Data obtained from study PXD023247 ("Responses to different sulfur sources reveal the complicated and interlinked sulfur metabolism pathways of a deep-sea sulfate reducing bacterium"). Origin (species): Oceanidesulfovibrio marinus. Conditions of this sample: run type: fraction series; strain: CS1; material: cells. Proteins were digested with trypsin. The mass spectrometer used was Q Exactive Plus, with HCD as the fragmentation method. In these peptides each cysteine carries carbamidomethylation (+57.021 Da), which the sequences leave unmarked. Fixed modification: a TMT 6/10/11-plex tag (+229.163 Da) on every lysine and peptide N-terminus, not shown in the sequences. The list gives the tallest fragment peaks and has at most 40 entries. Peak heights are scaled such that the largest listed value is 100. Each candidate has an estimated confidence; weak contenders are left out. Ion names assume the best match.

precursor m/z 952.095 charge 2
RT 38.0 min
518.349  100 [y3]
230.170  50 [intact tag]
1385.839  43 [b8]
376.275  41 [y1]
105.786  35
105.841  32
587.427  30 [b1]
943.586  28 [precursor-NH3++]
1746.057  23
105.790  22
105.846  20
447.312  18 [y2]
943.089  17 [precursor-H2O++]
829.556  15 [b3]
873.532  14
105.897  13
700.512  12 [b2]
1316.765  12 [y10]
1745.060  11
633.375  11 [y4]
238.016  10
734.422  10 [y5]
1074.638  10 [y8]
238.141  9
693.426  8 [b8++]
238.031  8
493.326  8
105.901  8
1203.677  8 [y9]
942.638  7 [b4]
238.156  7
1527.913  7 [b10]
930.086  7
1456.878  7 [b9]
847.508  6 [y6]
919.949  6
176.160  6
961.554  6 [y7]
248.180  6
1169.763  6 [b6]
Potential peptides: {"KIELNLTDAAK": "confident, 99%"}
Molecular formula: C77[13C]12H154N17[15N]3O24 | Intensity explained: 65% | Backbone bonds with an ion: 10 of 10 | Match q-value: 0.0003 | Species: Oceanidesulfovibrio marinus | Order taken from the database: none